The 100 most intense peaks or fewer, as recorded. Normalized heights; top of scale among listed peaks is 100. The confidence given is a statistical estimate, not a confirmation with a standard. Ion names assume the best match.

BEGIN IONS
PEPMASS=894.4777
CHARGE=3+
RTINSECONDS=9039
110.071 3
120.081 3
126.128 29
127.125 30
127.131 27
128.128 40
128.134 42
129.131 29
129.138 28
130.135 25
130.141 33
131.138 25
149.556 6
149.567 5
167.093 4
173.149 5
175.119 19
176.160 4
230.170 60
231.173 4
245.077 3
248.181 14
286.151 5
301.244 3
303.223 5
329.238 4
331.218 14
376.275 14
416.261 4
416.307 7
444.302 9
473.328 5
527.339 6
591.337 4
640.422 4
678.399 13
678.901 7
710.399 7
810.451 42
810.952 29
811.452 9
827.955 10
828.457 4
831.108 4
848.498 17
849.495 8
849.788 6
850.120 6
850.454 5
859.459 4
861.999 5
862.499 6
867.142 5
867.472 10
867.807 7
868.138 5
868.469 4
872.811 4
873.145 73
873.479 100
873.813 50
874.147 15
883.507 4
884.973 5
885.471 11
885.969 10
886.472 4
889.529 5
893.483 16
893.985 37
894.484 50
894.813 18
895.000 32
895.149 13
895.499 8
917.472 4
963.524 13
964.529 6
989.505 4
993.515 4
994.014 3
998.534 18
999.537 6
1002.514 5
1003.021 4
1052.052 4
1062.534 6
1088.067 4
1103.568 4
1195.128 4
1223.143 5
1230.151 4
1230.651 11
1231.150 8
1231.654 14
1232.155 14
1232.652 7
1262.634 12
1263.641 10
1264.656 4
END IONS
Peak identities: 175.12: y1 | 416.26: y3 | 848.50: y7 | 963.52: y8 | 1262.63: y11 | 810.45: y12²⁺ | 989.51: y15²⁺ | 331.22: b1 | 444.30: b2 | 591.34: b3 | 1062.53: b7 | 710.40: b8²⁺ | 917.47: b12²⁺ | 286.15: y2-NH3 | 859.46: y13-NH3²⁺ | 527.34: b3-CH4SO | 640.42: b4-CH4SO | 883.51: b6-CH4SO | 998.53: b7-CH4SO | 303.22: a1 | 416.31: a2 | 873.15: prec-CH4SO³⁺ | 894.48: prec³⁺ | 120.08: imm(F) | 230.17: intact tag | 126.13: reporter | 127.13: reporter | 127.13: reporter | 128.13: reporter | 128.13: reporter | 129.13: reporter | 129.14: reporter | 130.14: reporter | 130.14: reporter | 131.14: reporter | 231.17: intact tag M+1 | 810.95: y12²⁺ M+1 | 811.45: y12²⁺ M+2 | 849.50: y7 M+1 | 873.48: prec-CH4SO³⁺ M+1 | 873.81: prec-CH4SO³⁺ M+2 | 874.15: prec-CH4SO³⁺ M+3 | 894.81: prec³⁺ M+1 | 895.15: prec³⁺ M+2 | 964.53: y8 M+1 | 999.54: b7-CH4SO M+1 | 1263.64: y11 M+1
Proposed peptide: [TMT6plex]-TLM[Oxidation]LNEDK[TMT6plex]PSDDFSVVLQR (99%)
Chemical formula: C111[13C]8H195N27[15N]2O38S; Theoretical neutral mass: 2680.4148 Da; Error: -1.3 ppm; Share of listed intensity explained: 71%; Protein: Sarcalumenin (SRL, F1RK48); Organism: Sus scrofa; Observed mass: 2680.411 Da

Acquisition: In terms of species, the sample is from Sus scrofa domesticus. Experimental condition: strain: Large White; material: myocardial tissue. The digest was prepared with trypsin. Instrument: Orbitrap Fusion (fragmentation by HCD).